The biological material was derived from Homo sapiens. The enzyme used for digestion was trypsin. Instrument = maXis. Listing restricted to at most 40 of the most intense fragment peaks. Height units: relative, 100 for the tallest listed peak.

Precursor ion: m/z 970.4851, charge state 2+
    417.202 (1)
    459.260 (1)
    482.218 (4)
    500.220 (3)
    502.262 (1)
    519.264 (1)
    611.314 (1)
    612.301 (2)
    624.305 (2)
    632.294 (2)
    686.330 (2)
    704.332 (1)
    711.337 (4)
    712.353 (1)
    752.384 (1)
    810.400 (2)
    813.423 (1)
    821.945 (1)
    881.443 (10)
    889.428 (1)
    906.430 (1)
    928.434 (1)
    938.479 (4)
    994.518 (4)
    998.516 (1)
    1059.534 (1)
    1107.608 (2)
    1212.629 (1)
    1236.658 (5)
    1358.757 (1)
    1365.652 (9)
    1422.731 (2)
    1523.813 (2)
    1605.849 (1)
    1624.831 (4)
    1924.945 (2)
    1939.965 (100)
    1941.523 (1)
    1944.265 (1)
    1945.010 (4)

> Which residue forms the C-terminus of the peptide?
K, that is, lysine.

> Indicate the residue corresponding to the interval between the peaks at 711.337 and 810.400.
It works out to 99.063, which fits valine (V) (residue mass 99.068).

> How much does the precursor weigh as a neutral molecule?
The m/z less the proton mass (1.00728), all multiplied by 2, is 1938.956 Da.

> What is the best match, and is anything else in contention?
#1 DSITTWEILAVSM[+15.9949]SDKK	almost certain, 99%

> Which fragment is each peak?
{"precursor": 1939.965, "y8": 881.443, "y11": 1236.658, "y6": 711.337, "y9": 994.518, "y14": 1624.831, "y10": 1107.608, "y7": 810.400, "y5": 624.305, "y12": 1422.731, "b6": 704.332, "b9": 1059.534, "b8-18": 928.434, "b4": 417.202, "y4-18": 459.260}

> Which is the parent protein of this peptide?
Complement C3 (C3, P01024), residues 797 to 813.